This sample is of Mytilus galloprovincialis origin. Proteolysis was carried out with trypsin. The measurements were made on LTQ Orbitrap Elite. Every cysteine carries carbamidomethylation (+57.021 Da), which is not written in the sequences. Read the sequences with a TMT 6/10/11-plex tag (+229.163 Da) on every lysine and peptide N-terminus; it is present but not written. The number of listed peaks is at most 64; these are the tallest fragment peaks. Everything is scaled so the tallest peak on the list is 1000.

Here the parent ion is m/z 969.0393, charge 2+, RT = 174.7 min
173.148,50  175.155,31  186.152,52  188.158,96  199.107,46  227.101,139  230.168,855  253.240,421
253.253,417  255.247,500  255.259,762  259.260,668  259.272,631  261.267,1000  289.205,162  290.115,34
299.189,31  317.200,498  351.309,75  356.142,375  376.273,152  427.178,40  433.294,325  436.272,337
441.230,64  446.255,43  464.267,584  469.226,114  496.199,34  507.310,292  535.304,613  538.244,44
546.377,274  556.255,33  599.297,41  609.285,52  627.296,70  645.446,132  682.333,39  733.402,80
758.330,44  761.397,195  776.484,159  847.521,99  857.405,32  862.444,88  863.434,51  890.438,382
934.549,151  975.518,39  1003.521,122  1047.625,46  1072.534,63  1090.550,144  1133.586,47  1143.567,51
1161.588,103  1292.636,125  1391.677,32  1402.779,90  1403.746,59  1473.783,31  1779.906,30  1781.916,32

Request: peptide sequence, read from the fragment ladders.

The precursor appears at m/z 969.0393 with charge 2+; its neutral mass is 1936.064 Da.

The y series is read from the C-terminus and starts from water plus a proton (19.018):
y1 376.273: +357.255 = K(+229.16)
y2 433.294: +57.021 = G
y3 546.377: +113.083 = L/I
y4 645.446: +99.069 = V
y5 776.484: +131.038 = M
y6 847.521: +71.037 = A
y7 934.549: +87.028 = S
y 1402.779: +468.230 = a gap, not read here
Remainder from the last y ion to MH+: 534.29 = a gap, not read here

b ladder from the N-terminus, baseline proton = 1.007:
b1 317.200: +316.193 = S with the terminal +229.16
b2 464.267: +147.067 = F
b3 535.304: +71.037 = A
b5 761.397: +226.093 = a gap, perhaps E + P
b6 890.438: +129.041 = E
b7 1003.521: +113.083 = L/I
b8 1090.550: +87.029 = S
b9 1161.588: +71.038 = A
b10 1292.636: +131.048 = M

The steps fix SFA(226.093 Da)ELSAMVLGK, where a mass stands for residues that they leave open. Mass does not tell L from I, so L stands for either.

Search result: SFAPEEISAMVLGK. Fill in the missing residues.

The gap of 226.093 is PE, calculated 226.095.
Whole peptide: calculated 1936.075 Da, measured 1936.064.

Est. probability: 99%
Peak annotations: y1 at 376.273, y2 at 433.294, y3 at 546.377, y4 at 645.446, y5 at 776.484, y6 at 847.521, y7 at 934.549, y11 at 1402.779, b1 at 317.200, b2 at 464.267, b3 at 535.304, b5 at 761.397, b6 at 890.438, b7 at 1003.521, b8 at 1090.550, b9 at 1161.588, b10 at 1292.636, b2-18 at 446.255, b8-18 at 1072.534, a1 at 289.205, a2 at 436.272, a3 at 507.310, a5 at 733.402, a6 at 862.444, internal PE-28 at 199.107, internal PE at 227.101, internal SAM at 290.115, internal PEE at 356.142, internal APEE at 427.178, internal PEEI at 469.226, internal PEEIS at 556.255, internal PEEISA at 627.296, tag ion at 230.168